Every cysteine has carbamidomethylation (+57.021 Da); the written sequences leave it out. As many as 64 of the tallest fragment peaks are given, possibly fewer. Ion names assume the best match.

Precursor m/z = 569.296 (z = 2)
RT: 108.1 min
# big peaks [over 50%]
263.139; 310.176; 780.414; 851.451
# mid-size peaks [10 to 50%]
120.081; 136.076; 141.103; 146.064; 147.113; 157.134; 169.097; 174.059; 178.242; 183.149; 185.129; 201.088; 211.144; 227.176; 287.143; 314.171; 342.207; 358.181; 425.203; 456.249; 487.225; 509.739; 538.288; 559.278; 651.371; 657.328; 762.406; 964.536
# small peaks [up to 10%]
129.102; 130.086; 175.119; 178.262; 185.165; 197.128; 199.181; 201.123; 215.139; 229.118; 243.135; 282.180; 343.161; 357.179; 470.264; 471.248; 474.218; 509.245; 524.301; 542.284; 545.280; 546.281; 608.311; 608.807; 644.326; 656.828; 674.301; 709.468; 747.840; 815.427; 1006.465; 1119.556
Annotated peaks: [(129.102, "y1-H2O"), (130.086, "y1-NH3"), (136.076, "immonium Y"), (146.064, "a1"), (147.113, "y1"), (157.134, "internal LA-CO"), (174.059, "b1"), (185.129, "internal LA"), (199.181, "internal IL-CO"), (201.088, "internal AE"), (201.123, "internal LD-CO"), (215.139, "internal EI-CO"), (227.176, "internal IL"), (229.118, "internal LD"), (243.135, "internal EI"), (287.143, "b2"), (310.176, "y2"), (314.171, "internal LAE"), (358.181, "b3"), (425.203, "y3"), (471.248, "internal EILD"), (487.225, "b4"), (538.288, "y4"), (651.371, "y5"), (762.406, "y6-H2O"), (780.414, "y6"), (851.451, "y7"), (964.536, "y8")]
Matches:
  (+42.01)-MLAEILDYK: 99%
Modifications: acetylation on the N-terminus
Formula: C52H84N10O16S
Calculated mass: 1136.5787 Da
Share of listed intensity explained: 59%

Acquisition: Derived from Moorella thermoacetica ATCC 39073. Sample details: strain: ATCC 39073. Protease: trypsin. Note that the data were acquired on Orbitrap Fusion Lumos with HCD fragmentation.